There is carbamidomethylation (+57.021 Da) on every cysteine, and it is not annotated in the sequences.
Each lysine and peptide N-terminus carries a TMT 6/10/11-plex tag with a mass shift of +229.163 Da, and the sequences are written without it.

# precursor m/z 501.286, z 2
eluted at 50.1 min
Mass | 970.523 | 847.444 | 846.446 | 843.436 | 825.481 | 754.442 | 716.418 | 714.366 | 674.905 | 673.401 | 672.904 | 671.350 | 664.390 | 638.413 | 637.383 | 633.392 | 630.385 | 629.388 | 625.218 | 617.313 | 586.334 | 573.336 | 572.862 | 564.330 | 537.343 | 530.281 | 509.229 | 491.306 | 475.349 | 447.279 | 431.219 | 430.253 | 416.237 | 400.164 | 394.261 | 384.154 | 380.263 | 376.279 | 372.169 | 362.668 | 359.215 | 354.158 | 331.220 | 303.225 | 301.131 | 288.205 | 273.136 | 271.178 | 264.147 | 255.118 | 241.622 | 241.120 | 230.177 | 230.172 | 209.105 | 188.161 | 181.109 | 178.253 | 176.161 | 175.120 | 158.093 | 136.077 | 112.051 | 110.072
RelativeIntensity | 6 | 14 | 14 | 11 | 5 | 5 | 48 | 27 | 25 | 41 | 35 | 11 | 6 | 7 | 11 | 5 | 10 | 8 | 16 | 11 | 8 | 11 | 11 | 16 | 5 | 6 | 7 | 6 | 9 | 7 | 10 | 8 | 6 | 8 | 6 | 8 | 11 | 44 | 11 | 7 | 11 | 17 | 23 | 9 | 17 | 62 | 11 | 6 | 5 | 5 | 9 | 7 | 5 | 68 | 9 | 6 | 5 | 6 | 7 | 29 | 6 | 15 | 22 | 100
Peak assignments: 175.120 = y1 +R, 288.205 = y2 +I, 586.334 = y5 +NSP, 416.237 = b2 +AD, 530.281 = b3 +N, 617.313 = b4 +S, 714.366 = b5 +P, 158.093 = y1-NH3, 271.178 = y2-NH3, 230.172 = tag ion
Best candidate: ADNSPIR
Estimated confidence: 0.95
PTMs: only the fixed ones
Elemental formula: C39[13C]4H73N12[15N]O14
Calculated monoisotopic mass: 1000.5504 Da
Explained intensity: 23%
From protein: Na+/H+ antiporter NhaC (Dhaf_1725, B8FPV7)
Taxon: Desulfitobacterium hafniense
Residues the ladder does not order: A1-D2

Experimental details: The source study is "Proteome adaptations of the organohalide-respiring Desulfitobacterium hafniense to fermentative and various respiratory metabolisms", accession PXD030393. The sample comes from Desulfitobacterium hafniense DCB-2. Conditions of this sample: strain: DCB-2; material: cells; extract: OFF-Gel peptide fraction; fraction: 07. Peptides were generated by digestion with trypsin. The fragmentation method was HCD, and the measurements were made on Orbitrap Fusion Lumos.